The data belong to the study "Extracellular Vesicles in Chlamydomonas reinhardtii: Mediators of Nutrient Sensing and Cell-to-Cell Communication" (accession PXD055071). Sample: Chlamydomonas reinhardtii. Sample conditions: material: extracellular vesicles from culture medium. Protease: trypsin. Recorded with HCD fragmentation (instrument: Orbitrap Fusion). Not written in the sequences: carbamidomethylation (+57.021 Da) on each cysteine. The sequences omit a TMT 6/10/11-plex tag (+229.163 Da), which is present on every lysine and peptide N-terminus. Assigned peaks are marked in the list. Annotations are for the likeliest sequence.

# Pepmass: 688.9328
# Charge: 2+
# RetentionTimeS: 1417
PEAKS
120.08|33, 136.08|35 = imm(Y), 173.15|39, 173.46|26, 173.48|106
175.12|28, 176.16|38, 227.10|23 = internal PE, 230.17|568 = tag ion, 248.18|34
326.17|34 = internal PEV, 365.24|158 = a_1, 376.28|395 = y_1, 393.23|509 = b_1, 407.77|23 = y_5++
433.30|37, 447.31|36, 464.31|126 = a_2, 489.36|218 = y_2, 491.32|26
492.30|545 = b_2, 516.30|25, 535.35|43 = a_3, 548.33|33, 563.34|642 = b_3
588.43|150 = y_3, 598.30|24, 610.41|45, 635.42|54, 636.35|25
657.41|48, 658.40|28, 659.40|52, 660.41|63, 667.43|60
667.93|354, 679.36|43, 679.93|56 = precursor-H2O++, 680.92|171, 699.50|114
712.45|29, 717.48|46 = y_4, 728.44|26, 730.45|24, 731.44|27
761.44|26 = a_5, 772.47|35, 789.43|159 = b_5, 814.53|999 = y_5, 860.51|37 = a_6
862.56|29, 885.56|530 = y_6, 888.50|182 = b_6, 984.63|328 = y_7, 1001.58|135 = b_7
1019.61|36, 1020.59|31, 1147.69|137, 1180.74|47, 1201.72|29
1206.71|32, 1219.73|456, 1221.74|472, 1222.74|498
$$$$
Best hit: YVAPEVLK - 0.99
Modifications: only the fixed ones | Molecular formula: C60[13C]8H111N11[15N]2O16 | Mass error: +2.2 ppm | Share of listed intensity explained: 63% | Observed mass: 1375.851 Da